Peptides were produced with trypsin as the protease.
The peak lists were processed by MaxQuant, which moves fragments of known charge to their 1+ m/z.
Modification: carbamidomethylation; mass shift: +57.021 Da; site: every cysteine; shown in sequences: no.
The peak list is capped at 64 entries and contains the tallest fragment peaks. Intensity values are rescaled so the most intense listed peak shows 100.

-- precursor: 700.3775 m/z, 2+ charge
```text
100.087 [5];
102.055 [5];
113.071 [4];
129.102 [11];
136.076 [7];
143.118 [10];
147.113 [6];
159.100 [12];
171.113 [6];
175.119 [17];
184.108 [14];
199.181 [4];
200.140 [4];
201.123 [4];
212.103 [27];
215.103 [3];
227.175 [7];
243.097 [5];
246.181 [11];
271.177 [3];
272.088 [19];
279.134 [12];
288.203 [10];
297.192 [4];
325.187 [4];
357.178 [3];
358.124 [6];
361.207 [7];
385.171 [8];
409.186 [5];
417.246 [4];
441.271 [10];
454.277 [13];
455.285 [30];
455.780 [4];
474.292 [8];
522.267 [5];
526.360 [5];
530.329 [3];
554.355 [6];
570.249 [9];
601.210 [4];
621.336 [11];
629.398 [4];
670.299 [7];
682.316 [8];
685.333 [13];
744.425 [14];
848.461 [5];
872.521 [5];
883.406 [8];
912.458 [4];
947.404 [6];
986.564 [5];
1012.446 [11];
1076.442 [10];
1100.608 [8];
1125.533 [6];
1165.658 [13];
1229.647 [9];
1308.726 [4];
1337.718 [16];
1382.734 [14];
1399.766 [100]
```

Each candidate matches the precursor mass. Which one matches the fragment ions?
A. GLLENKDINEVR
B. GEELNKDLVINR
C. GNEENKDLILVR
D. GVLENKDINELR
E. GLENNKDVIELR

E, i.e. GLENNKDVIELR. A count of matched b and y ions gives 3 for A, 1 for B, 1 for C, 3 for D and 11 for E.

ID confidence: secure
Annotation:
102.055 → imm(E)
143.118 → a2
171.113 → b2
175.119 → y1
271.177 → y2-NH3
288.203 → y2
417.246 → y3
530.329 → y4
629.398 → y5
744.425 → y6
872.521 → y7
986.564 → y8
1100.608 → y9
1229.647 → y10